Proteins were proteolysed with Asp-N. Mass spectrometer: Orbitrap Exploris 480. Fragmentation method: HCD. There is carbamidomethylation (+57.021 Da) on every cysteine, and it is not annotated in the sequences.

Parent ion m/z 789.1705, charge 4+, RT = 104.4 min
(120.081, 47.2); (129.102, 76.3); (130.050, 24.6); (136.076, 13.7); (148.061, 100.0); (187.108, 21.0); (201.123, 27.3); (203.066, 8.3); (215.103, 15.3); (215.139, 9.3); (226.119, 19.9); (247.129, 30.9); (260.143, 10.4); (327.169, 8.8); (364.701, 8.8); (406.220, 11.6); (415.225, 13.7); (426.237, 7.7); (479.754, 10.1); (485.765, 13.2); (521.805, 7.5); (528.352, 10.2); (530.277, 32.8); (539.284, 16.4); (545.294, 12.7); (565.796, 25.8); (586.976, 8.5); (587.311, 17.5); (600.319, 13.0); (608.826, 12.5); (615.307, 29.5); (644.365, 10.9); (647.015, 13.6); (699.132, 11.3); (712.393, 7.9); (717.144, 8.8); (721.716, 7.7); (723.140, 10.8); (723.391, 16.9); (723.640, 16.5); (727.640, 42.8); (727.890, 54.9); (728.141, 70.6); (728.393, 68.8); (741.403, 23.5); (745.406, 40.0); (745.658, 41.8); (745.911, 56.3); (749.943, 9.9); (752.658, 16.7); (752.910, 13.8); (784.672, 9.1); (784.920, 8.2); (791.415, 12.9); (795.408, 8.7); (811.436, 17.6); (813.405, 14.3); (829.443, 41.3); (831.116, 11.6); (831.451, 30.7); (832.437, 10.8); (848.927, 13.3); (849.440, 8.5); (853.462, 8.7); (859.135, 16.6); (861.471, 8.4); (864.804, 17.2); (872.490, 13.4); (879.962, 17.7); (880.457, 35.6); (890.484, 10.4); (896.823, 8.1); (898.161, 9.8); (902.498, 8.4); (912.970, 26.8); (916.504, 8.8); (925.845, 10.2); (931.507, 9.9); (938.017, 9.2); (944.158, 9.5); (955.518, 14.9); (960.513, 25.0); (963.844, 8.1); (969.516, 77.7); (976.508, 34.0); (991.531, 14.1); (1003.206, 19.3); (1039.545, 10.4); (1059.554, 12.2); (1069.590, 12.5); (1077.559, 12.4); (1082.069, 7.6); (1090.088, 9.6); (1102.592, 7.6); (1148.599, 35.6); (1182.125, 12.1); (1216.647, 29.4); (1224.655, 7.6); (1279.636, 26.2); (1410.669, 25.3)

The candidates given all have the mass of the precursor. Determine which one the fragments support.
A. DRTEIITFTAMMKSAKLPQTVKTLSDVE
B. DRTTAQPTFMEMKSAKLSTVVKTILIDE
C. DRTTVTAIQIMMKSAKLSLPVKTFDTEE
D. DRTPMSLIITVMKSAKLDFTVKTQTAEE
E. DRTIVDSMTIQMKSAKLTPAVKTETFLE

Option: A; peptide: DRTEIITFTAMMKSAKLPQTVKTLSDVE.

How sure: 0.99
Peak identities: 148.061 y1 | 247.129 y2 | 791.415 y7 | 890.484 y8 | 991.531 y9 | 1216.647 y11 | 608.826 y11^2 | 872.490 y16^2 | 938.017 y17^2 | 615.307 b5 | 728.393 b6 | 364.701 b6^2 | 829.443 b7 | 415.225 b7^2 | 976.508 b8 | 1077.559 b9 | 539.284 b9^2 | 1148.599 b10 | 1279.636 b11 | 1410.669 b12 | 813.405 b14^2 | 848.927 b15^2 | 912.970 b16^2 | 969.516 b17^2 | 1082.069 b19^2 | 721.716 b19^3 | 1182.125 b21^2 | 831.116 b22^3 | 864.804 b23^3 | 902.498 b24^3 | 931.507 b25^3 | 130.050 y1-H2O | 600.319 y11-NH3^2 | 811.436 b7-H2O | 406.220 b7-H2O^2 | 479.754 b8-H2O^2 | 1059.554 b9-H2O | 530.277 b9-H2O^2 | 565.796 b10-H2O^2 | 960.513 b17-H2O^2 | 587.311 a5 | 784.672 precursor-H2O^4 | 784.920 precursor-NH3^4 | 187.108 internal-DV-CO | 201.123 internal-TV | 203.066 internal-SD | 215.103 internal-DV | 215.139 internal-IT | 226.119 internal-PQ | 260.143 internal-MK | 327.169 internal-PQT | 426.237 internal-PQTV | 120.081 F immonium | 831.451 b22^3 iso1